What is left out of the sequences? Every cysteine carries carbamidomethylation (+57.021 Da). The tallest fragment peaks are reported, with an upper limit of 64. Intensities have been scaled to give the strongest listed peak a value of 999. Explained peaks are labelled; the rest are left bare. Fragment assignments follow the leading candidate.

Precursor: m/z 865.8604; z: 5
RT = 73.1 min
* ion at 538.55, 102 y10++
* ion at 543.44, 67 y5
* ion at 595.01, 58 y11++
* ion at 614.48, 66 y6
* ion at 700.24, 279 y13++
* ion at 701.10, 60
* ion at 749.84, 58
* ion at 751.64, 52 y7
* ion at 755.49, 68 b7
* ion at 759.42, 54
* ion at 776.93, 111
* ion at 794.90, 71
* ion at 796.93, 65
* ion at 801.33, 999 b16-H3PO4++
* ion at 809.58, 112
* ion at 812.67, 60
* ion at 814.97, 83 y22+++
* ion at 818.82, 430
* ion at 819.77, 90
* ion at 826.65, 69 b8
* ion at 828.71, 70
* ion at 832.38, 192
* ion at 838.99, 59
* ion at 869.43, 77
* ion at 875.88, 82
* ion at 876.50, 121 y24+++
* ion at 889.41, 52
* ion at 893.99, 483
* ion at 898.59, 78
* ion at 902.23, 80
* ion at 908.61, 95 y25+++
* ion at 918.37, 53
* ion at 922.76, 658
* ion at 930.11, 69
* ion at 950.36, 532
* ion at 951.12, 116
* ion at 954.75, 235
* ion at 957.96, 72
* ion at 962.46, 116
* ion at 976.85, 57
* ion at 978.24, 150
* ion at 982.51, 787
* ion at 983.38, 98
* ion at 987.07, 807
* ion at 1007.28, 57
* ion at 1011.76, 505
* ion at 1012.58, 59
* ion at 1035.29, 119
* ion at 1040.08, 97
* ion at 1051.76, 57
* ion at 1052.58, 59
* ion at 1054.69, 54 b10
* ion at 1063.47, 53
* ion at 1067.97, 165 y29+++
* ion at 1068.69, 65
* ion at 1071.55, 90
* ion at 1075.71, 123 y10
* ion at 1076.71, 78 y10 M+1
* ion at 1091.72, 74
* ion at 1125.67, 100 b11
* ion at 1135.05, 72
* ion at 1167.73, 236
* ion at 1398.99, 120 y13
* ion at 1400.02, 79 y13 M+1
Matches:
1. VALVEQDAPMAPGRS[Phospho]PLATTVMDFIHVPILPLNHALLAAR (55%)
2. VALVEQDAPMAPGRSPLATT[Phospho]VMDFIHVPILPLNHALLAAR (5%)
3. VALVEQDAPMAPGRSPLAT[Phospho]TVMDFIHVPILPLNHALLAAR (5%)
The site of the modification is ambiguous.

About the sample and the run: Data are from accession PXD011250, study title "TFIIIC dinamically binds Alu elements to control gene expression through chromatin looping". This one is from Homo sapiens. Recorded for this sample: extract: chromatin immunoprecipitation, on-bead tryptic digest. The peptides result from digestion with trypsin. The instrument in this experiment was LTQ Orbitrap Velos; ions were fragmented by CID. Fragment tolerance: 0.5 m/z.